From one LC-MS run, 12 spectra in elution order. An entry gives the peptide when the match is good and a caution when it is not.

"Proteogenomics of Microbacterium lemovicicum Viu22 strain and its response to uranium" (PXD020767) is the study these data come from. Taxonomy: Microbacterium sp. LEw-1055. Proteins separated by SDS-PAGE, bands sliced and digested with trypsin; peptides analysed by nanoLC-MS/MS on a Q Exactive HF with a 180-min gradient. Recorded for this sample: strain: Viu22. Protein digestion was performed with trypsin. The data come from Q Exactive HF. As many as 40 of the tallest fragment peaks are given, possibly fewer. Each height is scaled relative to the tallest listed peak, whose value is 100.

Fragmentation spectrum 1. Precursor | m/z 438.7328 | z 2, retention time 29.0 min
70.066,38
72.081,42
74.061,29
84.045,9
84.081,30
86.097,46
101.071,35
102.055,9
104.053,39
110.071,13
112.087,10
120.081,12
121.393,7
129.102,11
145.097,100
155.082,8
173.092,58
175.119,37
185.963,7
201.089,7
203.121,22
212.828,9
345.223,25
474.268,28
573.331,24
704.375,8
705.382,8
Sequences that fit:
- TAMVEAVR - 99%
Modified residues: none
Assigned peaks: 72.081: immonium V; 74.061: a1+; 84.045: immonium E-H2O; 102.055: immonium E; 104.053: immonium M; 112.087: immonium R-NH3; 145.097: a2+; 155.082: b2-H2O+; 173.092: b2+; 175.119: y1+; 201.089: EA internal; 345.223: y3+; 474.268: y4+; 573.331: y5+; 704.375: y6+

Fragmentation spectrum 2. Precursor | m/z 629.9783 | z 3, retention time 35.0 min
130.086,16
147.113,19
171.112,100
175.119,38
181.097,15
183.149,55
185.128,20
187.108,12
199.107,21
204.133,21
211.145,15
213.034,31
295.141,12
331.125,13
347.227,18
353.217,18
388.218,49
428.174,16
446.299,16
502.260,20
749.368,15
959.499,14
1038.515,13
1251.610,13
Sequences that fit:
- PTNDPLPDRPAPDNPSGK - 90%
Modified residues: none
Assigned peaks: 130.086: y1-NH3+; 147.113: y1+; 171.112: a2+; 181.097: b2-H2O+; 183.149: PL-CO internal; 187.108: y2-NH3+; 199.107: b2+; 204.133: y2+; 211.145: PL internal; 295.141: b3-H2O+; 331.125: TND internal; 388.218: y4+; 428.174: b4+; 502.260: y5+; 1038.515: y10+

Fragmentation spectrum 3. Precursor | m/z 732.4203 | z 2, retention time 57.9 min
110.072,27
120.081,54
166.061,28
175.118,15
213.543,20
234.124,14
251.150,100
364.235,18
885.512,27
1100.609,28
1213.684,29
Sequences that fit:
- LHLSQPALSASLAR - 90%
Modified residues: none
Assigned peaks: 110.072: immonium H; 175.118: y1+; 251.150: b2+; 364.235: b3+; 885.512: y9+; 1100.609: y11+; 1213.684: y12+

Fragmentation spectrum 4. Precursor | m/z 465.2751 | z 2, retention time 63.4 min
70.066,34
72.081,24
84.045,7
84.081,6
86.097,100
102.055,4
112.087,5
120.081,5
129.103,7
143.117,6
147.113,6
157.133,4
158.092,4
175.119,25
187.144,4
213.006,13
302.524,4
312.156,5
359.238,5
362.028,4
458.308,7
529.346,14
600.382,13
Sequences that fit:
- ESLAAVLAR - 99%
Modified residues: none
Assigned peaks: 72.081: immonium V; 84.045: immonium E-H2O; 86.097: immonium L/I; 102.055: a1+; 112.087: immonium R-NH3; 158.092: y1-NH3+; 175.119: y1+; 312.156: b3-H2O+; 359.238: y3+; 458.308: y4+; 529.346: y5+; 600.382: y6+

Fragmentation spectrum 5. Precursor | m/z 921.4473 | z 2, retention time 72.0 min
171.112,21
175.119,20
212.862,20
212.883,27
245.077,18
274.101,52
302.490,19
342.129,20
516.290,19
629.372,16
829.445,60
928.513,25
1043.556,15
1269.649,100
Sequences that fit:
- VATGDEPEDVAEIAAQAR - 90%
Modified residues: none
Assigned peaks: 171.112: b2+; 175.119: y1+; 245.077: DE internal; 274.101: TGD internal; 342.129: DEP internal; 516.290: y5+; 629.372: y6+; 829.445: y8+; 928.513: y9+; 1043.556: y10+; 1269.649: y12+

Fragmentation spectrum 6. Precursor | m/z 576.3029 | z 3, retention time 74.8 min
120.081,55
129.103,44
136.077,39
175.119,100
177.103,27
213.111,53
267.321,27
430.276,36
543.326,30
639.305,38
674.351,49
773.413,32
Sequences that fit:
- HTSALELTTVEDLAAR - 90%
Modified residues: none
Assigned peaks: 175.119: y1+; 430.276: y4+; 639.305: b6+; 674.351: y6+; 773.413: y7+

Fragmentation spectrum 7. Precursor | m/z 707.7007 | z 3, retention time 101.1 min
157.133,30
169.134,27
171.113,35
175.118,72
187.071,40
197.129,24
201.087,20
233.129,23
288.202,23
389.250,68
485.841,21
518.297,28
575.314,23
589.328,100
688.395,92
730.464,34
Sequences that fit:
- VGFTPVGETPYGEVVAETRI - 90%
Modified residues: none
Assigned peaks: 169.134: PV-CO internal; 171.113: VA internal; 187.071: GE internal; 197.129: PV internal; 201.087: AE internal; 288.202: y2+; 389.250: y3+; 518.297: y4+; 589.328: y5+; 688.395: y6+

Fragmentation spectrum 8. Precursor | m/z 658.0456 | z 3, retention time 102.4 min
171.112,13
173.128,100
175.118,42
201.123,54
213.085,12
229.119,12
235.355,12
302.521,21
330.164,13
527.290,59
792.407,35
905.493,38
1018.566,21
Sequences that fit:
- LGVETLDLLILHQPAPSR - 90%
Modified residues: none
Assigned peaks: 171.112: b2+; 175.118: y1+; 201.123: VE-CO internal; 229.119: VE internal; 330.164: VET internal; 527.290: y5+; 792.407: y7+; 905.493: y8+; 1018.566: y9+

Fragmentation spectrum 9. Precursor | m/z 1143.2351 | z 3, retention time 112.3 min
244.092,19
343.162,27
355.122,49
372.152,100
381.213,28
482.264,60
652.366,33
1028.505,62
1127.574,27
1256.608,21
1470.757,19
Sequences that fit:
- QDQLPSTHPVVATINDLEDVQVNFDGITYAK - 60%
Assigned peaks: 244.092: b2+; 343.162: IND internal; 355.122: b3-NH3+; 372.152: b3+; 381.213: y3+; 482.264: y4+; 652.366: y6+; 1028.505: y9+; 1127.574: y10+; 1470.757: b14-NH3+

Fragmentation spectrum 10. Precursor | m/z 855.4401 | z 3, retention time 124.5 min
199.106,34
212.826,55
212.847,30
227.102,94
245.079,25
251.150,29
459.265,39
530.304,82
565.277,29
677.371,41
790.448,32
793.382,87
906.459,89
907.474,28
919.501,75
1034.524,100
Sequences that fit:
- IHEGQVEIPELDGLDELFAGINR - 90%
Modified residues: none
Assigned peaks: 199.106: PE-CO internal; 227.102: PE internal; 251.150: b2+; 459.265: y4+; 530.304: y5+; 565.277: b5+; 677.371: y6+; 790.448: y7+; 793.382: b7+; 906.459: b8+; 919.501: y8+; 1034.524: y9+

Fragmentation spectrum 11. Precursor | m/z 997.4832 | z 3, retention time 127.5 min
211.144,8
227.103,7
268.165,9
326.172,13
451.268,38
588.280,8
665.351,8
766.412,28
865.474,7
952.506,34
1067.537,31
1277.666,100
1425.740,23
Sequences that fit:
- ATIGNMSPEFGSTAAMFPIDSVTVDYLR - 90%
Modified residues: none
Assigned peaks: 211.144: PI internal; 227.103: PE internal; 268.165: b3-H2O+; 326.172: PID internal; 451.268: y3+; 588.280: b6+; 665.351: y5+; 766.412: y6+; 865.474: y7+; 952.506: y8+; 1067.537: y9+; 1277.666: y11+

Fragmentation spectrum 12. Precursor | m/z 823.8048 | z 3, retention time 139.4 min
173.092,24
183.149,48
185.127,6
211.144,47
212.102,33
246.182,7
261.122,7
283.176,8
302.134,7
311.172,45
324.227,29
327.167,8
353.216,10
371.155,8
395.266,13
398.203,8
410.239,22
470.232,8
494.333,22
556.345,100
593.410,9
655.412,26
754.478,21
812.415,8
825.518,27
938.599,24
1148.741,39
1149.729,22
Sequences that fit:
- TAESVLAASVASAYPLLAVVPNVVK - 90%
Modified residues: none
Assigned peaks: 173.092: b2+; 183.149: PL-CO internal; 185.127: LA internal; 211.144: PL internal; 212.102: PN internal; 246.182: y2+; 261.122: YP internal; 302.134: b3+; 311.172: VPN internal; 324.227: PLL internal; 371.155: b4-H2O+; 395.266: PLLA internal; 410.239: VVPN internal; 494.333: PLLAV internal; 556.345: y5+; 655.412: y6+; 754.478: y7+; 812.415: b9-H2O+; 825.518: y8+; 938.599: y9+; 1148.741: y11+